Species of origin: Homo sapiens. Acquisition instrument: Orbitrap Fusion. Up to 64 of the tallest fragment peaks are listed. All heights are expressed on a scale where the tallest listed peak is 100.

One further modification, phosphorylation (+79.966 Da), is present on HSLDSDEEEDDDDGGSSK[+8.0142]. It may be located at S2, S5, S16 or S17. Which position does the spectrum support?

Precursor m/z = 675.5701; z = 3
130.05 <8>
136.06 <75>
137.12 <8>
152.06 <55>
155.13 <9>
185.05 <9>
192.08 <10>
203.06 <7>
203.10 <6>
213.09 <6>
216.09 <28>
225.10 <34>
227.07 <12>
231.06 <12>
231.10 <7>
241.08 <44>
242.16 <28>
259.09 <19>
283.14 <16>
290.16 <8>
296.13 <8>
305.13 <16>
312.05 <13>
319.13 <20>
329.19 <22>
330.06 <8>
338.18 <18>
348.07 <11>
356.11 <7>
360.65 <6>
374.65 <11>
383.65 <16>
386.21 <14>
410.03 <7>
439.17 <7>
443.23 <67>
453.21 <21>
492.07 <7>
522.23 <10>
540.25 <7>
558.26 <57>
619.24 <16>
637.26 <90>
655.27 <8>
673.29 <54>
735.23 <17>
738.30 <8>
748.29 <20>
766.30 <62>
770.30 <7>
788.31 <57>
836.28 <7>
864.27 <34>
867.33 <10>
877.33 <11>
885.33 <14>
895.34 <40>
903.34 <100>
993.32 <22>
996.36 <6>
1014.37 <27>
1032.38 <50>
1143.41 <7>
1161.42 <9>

Position of the modification: S5. Written out: HSLDS[+79.9663]DEEEDDDDGGSSK[+8.0142]. Looking at b2 at 225.10, b3 at 338.18 and b4 at 453.21, the match is with S5, not with S2. ion(s): y5 at 443.23, y6 at 558.26 and y9 at 903.34 | fits: S5 | does not fit: S16. y5 at 443.23, y6 at 558.26 and y9 at 903.34: consistent with S5, not with S17.

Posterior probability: 99%
Marked peaks: 155.13 y1 | 242.16 y2 | 329.19 y3 | 386.21 y4 | 443.23 y5 | 558.26 y6 | 673.29 y7 | 788.31 y8 | 903.34 y9 | 1032.38 y10 | 1161.42 y11 | 225.10 b2 | 338.18 b3 | 453.21 b4 | 735.23 b6 | 864.27 b7 | 993.32 b8 | 137.12 y1-H2O | 540.25 y6-H2O | 655.27 y7-H2O | 770.30 y8-H2O | 885.33 y9-H2O | 1014.37 y10-H2O | 1143.41 y11-H2O | 522.23 b5-H3PO4 | 637.26 b6-H3PO4 | 319.13 b6-H3PO4^2 | 766.30 b7-H3PO4 | 383.65 b7-H3PO4^2 | 895.34 b8-H3PO4 | 836.28 a7 | 203.06 DD-CO internal | 231.06 DD internal | 231.10 EE-CO internal | 241.08 EE-H2O internal | 259.09 EE internal